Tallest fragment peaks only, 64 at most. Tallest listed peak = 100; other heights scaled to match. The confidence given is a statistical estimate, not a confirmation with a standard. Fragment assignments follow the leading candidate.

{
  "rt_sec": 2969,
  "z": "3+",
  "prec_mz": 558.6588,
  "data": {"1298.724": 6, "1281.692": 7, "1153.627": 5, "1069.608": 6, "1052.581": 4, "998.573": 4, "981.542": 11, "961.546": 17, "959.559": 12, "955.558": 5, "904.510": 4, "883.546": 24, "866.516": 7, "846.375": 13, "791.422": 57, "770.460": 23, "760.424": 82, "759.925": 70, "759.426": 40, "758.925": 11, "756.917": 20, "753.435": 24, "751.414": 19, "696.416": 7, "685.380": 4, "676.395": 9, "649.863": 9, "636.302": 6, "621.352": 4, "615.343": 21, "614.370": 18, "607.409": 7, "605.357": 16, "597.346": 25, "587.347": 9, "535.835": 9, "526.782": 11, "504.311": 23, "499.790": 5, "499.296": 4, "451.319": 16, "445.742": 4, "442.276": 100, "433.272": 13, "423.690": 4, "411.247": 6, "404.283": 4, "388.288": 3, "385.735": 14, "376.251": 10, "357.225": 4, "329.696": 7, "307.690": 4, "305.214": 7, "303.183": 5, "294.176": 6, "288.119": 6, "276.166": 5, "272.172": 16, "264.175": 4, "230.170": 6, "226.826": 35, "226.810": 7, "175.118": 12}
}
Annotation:
175.118	y1
264.175	y4²⁺
272.172	y2
288.119	int(TAD)
305.214	tag ion
307.690	y5²⁺
357.225	y6²⁺
376.251	b1
385.735	y7²⁺
411.247	y3-NH3
433.272	b2
442.276	y8²⁺
499.790	y9²⁺
504.311	b3
587.347	b4-H2O
597.346	y5-NH3
605.357	b4
614.370	y5
621.352	y12²⁺
649.863	y13²⁺
676.395	b5
696.416	y6-NH3
753.435	y7-NH3
770.460	y7
791.422	b6
866.516	y8-NH3
883.546	y8
904.510	b7
981.542	y9-NH3
998.573	y9
1052.581	y10-NH3
1069.608	y10
1153.627	y11-NH3
1281.692	y13-NH3
1298.724	y13
Possible identities:
1. [+304.2071]-AGATADLGVSVRPR [confident, 99%]
Elemental formula: C65[13C]7H125N21[15N]2O22
Calculated monoisotopic mass: 1672.9545 Da
Mass error: +0.0 ppm
Explained intensity: 53%
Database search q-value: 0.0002
Order taken from the database: V11-R12

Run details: The protease here was trypsin. Run on Orbitrap Fusion Lumos.